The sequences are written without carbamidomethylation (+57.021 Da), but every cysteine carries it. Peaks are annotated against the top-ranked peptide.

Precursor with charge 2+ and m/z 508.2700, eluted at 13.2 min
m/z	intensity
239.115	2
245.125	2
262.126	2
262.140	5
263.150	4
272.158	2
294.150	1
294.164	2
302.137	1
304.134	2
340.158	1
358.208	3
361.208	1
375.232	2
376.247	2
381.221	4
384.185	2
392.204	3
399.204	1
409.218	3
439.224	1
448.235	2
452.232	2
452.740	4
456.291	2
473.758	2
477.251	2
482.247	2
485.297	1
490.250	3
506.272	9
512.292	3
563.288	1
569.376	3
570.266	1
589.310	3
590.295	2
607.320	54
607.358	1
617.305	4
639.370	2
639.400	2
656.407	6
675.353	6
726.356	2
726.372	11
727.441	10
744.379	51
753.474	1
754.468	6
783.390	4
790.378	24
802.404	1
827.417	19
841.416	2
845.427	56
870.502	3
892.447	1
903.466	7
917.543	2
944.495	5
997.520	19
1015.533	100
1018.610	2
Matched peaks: 375.232 = y(3), 506.272 = y(4), 607.320 = y(5), 744.379 = y(6), 845.427 = y(7), 944.495 = y(8), 272.158 = b(3), 409.218 = b(4), 841.416 = b(8), 245.125 = y(2)-NH3, 358.208 = y(3)-NH3, 589.310 = y(5)-H2O, 590.295 = y(5)-NH3, 726.372 = y(6)-H2O, 827.417 = y(7)-H2O, 381.221 = a(4), 1015.533 = precursor, 239.115 = internal TH, 340.158 = internal THT, 439.224 = internal VTHT
First choice: AVTHTMISR, probability 99%
PTMs: none; Matched intensity: 68%; Source protein: Trypsin-like protein serine protease typically periplasmic contain C-terminal PDZ domain-like protein (Amuc_0670, B2UPX2); Protein positions: 239-247; Organism: Akkermansia muciniphila; Specificity: one end was not made by the enzyme

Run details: The sample was obtained from Akkermansia muciniphila ATCC BAA-835. Experimental condition: strain: ATCC BAA-835; treatment: monoculture; medium: BHI base medium; material: cell pellet; time: 24 h. The digest was prepared with trypsin. Recorded on timsTOF Pro.